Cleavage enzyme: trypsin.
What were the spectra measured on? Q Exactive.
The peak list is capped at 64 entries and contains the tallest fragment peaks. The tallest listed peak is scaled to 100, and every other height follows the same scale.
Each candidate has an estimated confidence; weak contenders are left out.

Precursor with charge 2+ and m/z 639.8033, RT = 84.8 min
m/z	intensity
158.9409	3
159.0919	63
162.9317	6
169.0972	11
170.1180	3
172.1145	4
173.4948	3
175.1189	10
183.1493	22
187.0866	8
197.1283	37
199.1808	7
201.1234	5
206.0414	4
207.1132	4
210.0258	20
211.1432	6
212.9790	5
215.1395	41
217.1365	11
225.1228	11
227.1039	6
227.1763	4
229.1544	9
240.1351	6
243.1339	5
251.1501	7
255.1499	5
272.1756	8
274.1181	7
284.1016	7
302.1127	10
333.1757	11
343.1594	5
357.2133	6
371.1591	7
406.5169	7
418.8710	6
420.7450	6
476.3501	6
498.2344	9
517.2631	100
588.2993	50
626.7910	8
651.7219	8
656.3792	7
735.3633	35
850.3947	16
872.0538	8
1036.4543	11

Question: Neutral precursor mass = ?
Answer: The m/z less the proton mass (1.00728), all multiplied by 2, is 1277.592 Da.

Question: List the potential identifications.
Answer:
  EIDWFAPSGEK: highly likely

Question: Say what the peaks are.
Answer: 159.0919 is imm(W) | 169.0972 is internal AP | 215.1395 is a2 | 225.1228 is b2-18 | 243.1339 is b2 | 274.1181 is internal DW-28 | 302.1127 is internal DW | 333.1757 is y3 | 517.2631 is y5 | 588.2993 is y6 | 735.3633 is y7 | 1036.4543 is y9

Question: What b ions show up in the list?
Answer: b2.